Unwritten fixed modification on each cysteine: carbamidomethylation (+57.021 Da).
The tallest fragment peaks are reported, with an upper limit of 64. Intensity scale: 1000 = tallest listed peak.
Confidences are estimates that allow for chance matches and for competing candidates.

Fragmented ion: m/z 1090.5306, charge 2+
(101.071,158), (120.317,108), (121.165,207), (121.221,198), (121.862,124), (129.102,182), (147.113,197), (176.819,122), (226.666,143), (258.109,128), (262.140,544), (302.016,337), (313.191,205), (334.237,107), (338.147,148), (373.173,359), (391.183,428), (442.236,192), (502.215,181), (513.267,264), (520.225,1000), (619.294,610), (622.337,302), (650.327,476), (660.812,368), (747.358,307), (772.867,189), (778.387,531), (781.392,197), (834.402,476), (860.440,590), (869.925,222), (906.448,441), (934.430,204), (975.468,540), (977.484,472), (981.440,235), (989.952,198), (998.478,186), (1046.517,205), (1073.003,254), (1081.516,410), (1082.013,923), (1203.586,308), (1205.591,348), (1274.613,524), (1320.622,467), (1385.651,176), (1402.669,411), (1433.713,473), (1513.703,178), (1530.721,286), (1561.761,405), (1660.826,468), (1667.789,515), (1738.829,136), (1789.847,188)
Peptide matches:
- ALQEAHQQALDDLQVEEDK, 0.99
PTMs: none
Error: +3.4 ppm
Cleavages seen: 16 of 18
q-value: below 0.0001
Protein's organism: Homo sapiens
Precursor neutral mass: 2179.047 Da
Order not shown by the fragments: A1-L2, L10-D11
Annotated peaks: 147.113 (y1) | 262.140 (y2) | 391.183 (y3) | 520.225 (y4) | 619.294 (y5) | 747.358 (y6) | 860.440 (y7) | 975.468 (y8) | 1203.586 (y10) | 1274.613 (y11) | 1402.669 (y12) | 1530.721 (y13) | 1667.789 (y14) | 834.402 (y14^2) | 1738.829 (y15) | 869.925 (y15^2) | 934.430 (y16^2) | 998.478 (y17^2) | 313.191 (b3) | 442.236 (b4) | 513.267 (b5) | 650.327 (b6) | 778.387 (b7) | 906.448 (b8) | 977.484 (b9) | 1205.591 (b11) | 1320.622 (b12) | 660.812 (b12^2) | 1433.713 (b13) | 1561.761 (b14) | 781.392 (b14^2) | 1660.826 (b15) | 1789.847 (b16) | 129.102 (y1-H2O) | 373.173 (y3-H2O) | 502.215 (y4-H2O) | 1385.651 (y12-NH3) | 1513.703 (y13-NH3) | 989.952 (y17-NH3^2) | 772.867 (b14-NH3^2) | 622.337 (a6) | 1081.516 (prec-H2O^2) | 1082.013 (prec-NH3^2) | 258.109 (int(QE)) | 338.147 (int(EAH)) | 101.071 (imm. Q)

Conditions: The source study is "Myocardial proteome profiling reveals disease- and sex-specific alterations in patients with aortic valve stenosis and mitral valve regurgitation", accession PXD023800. Sample organism: Homo sapiens. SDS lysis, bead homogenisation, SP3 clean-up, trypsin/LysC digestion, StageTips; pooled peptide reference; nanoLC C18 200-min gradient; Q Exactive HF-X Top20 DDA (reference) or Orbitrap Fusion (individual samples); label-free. Conditions of this sample: run type: pooled QC; method: Q Exactive HF-X, label-free data-dependent acquisition, unfractionated. Protease used: trypsin. The fragmentation method was HCD.